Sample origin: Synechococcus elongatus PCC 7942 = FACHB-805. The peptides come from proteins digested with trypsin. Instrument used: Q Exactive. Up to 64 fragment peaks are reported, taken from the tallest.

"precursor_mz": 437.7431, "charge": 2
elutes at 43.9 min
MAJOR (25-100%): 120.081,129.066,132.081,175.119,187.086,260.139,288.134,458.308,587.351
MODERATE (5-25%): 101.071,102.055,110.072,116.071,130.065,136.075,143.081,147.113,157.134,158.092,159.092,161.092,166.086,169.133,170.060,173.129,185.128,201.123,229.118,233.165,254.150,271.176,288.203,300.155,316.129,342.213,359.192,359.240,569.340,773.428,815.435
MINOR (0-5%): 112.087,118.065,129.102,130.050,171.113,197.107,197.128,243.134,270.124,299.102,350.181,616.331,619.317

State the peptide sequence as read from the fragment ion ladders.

Converting the precursor at m/z 437.7431 (2+) to neutral mass gives 873.472 Da.

Reading from the C-terminal end, the y series starts at water plus a proton (19.018):
y1 175.119: +156.101 = R
y2 288.203: +113.084 = L/I
y3 359.240: +71.037 = A
y4 458.308: +99.068 = V
y5 587.351: +129.043 = E
y6 773.428: +186.077 = W
Delta (MH+ - last y): 101.05 = T

It matches TWEVALR, which is 873.471 Da by calculation. Telling L from I takes more than these masses.

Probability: 0.99
Fragment assignments: y5 at 587.35, a2 at 260.14, y4 at 458.31, y1 at 175.12, b2 at 288.13, W immonium at 159.09, y3 at 359.24, y2-NH3 at 271.18, AL-CO internal at 157.13, y1-NH3 at 158.09, y3-NH3 at 342.21, EV-CO internal at 201.12, y5-H2O at 569.34, E immonium at 102.06, AL internal at 185.13, y2 at 288.20, y6 at 773.43, EV internal at 229.12, EVA internal at 300.16, WE internal at 316.13, R-NH3 immonium at 112.09, VA internal at 171.11, b2-H2O at 270.12